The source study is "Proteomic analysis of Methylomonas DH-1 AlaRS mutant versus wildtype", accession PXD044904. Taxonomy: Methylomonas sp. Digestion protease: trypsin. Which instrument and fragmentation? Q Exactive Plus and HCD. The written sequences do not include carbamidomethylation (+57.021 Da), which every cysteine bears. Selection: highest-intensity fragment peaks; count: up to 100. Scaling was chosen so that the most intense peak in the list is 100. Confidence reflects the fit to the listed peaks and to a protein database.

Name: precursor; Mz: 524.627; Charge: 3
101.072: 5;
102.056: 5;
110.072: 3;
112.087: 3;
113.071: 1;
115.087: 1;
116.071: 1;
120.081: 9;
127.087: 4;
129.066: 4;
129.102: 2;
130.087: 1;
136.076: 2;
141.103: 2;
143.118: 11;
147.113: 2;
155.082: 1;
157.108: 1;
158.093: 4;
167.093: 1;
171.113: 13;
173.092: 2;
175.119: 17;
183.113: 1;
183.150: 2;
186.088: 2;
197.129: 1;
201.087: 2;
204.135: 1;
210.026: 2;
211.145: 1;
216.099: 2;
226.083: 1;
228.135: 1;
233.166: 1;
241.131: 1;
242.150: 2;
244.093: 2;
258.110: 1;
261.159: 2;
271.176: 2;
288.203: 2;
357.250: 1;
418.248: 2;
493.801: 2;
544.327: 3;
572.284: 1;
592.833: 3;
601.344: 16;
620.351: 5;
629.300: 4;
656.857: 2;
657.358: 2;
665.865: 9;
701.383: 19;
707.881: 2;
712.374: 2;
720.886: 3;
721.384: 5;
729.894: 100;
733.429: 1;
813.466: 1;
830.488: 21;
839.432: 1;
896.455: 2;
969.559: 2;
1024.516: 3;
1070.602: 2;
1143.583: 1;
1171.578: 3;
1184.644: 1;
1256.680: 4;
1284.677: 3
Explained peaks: 175.119 is y(1), 288.203 is y(2), 620.351 is y(5), 733.429 is y(6), 830.488 is y(7), 493.801 is y(8)++, 544.327 is y(9)++, 601.344 is y(10)++, 665.865 is y(11)++, 701.383 is y(12)++, 729.894 is y(13)++, 171.113 is b(2), 242.150 is b(3), 839.432 is b(8), 1284.677 is b(12), 157.108 is y(1)-H2O, 158.093 is y(1)-NH3, 271.176 is y(2)-NH3, 418.248 is y(3)-NH3, 813.466 is y(7)-NH3, 969.559 is y(8)-NH3, 1070.602 is y(9)-NH3, 1184.644 is y(10)-NH3, 592.833 is y(10)-NH3++, 656.857 is y(11)-H2O++, 657.358 is y(11)-NH3++, 720.886 is y(13)-H2O++, 721.384 is y(13)-NH3++, 143.118 is a(2), 1256.680 is a(12), 129.066 is GA internal, 173.092 is AE-CO internal, 183.150 is PL-CO internal, 186.088 is GQ internal, 201.087 is AE internal, 211.145 is PL internal, 216.099 is NT internal, 226.083 is EN-H2O internal, 233.166 is FL-CO internal, 244.093 is EN internal, 258.110 is GAE internal, 261.159 is FL internal, 101.072 is Imm-Q, 102.056 is Imm-E, 112.087 is Imm-R-NH3, 120.081 is Imm-F
Rank 1: IGAENTRPLGQFLR
ID confidence: 0.99
Calculated monoisotopic mass: 1570.8580 Da; Bond coverage: 11 of 13; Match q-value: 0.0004; Protein: Probable phosphoketolase (A1356_13575, A0A291IP25); Observed mass: 1570.859 Da; Order taken from the database: G10-F12